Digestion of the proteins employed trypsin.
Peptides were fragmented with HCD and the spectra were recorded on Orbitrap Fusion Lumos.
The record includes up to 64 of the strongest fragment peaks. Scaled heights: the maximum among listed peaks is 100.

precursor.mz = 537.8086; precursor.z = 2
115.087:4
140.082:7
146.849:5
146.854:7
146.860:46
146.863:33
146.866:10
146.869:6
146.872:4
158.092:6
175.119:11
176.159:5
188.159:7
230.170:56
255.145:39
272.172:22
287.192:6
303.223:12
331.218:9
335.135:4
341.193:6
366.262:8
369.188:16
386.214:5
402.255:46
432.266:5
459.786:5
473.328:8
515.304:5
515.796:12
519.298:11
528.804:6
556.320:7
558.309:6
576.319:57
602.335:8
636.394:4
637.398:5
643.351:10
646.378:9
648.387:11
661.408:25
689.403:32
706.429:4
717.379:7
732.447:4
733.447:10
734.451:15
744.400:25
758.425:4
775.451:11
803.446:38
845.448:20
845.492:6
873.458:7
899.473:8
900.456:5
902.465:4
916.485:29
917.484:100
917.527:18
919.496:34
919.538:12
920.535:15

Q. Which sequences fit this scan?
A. [TMT6plex]-TTSGINPR 99%

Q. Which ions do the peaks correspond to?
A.
158.092	y1-NH3
175.119	y1
230.170	tag ion
255.145	y2-NH3
272.172	y2
303.223	a1
331.218	b1
369.188	y3-NH3
386.214	y3
432.266	b2
519.298	b3
528.804	prec-H2O++
556.320	y5
558.309	b4-H2O
576.319	b4
643.351	y6
661.408	a5
689.403	b5
744.400	y7
775.451	a6
803.446	b6

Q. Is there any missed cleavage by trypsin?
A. Missed cleavages: none.